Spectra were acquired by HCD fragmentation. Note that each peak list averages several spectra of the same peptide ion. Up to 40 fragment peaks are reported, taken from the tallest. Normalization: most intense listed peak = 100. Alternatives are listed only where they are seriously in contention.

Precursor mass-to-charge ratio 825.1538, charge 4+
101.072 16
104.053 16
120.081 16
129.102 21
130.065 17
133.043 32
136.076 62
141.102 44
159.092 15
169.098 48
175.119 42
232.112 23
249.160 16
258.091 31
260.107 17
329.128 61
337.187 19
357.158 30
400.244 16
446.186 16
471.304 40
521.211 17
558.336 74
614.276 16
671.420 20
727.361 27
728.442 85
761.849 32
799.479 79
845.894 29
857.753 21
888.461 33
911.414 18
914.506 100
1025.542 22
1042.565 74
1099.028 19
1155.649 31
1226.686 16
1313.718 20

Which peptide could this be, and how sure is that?
APC[+57.0215]VWLPGNHDFQPAMYSALQDAGISPAKR
Probability correct: 0.99
Alternatives: -

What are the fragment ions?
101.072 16 Imm-Q
104.053 16 Imm-M
120.081 16 Imm-F
129.102 21 ?
130.065 17 ?
133.043 32 Imm-C(cam)
136.076 62 Imm-Y
141.102 44 a2
159.092 15 Imm-W
169.098 48 b2
175.119 42 y1
232.112 23 internal C[+57.0215]V-28
249.160 16 ?
258.091 31 internal PC[+57.0215]
260.107 17 internal C[+57.0215]V
329.128 61 b3
337.187 19 ?
357.158 30 internal PC[+57.0215]V
400.244 16 y8(2+)
446.186 16 internal C[+57.0215]VW
471.304 40 y4
521.211 17 internal PGNHD
558.336 74 y5
614.276 16 b5
671.420 20 y6
727.361 27 b6
728.442 85 y7
761.849 32 b13(2+)
799.479 79 y8
845.894 29 b15(2+)
857.753 21 y24(3+)
888.461 33 y17(2+)
911.414 18 b16(2+)
914.506 100 y9
1025.542 22 y10-17
1042.565 74 y10
1099.028 19 ?
1155.649 31 y11
1226.686 16 y12
1313.718 20 y13

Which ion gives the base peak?
m/z 914.506 is labelled y9, which refers to the last 9 residues (DAGISPAKR), charge 1+.

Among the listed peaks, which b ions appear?
b2, b3, b5, b6, b13, b15 and b16.

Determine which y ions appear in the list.
y1, y4, y5, y6, y7, y8, y9, y10, y11, y12, y13, y17 and y24.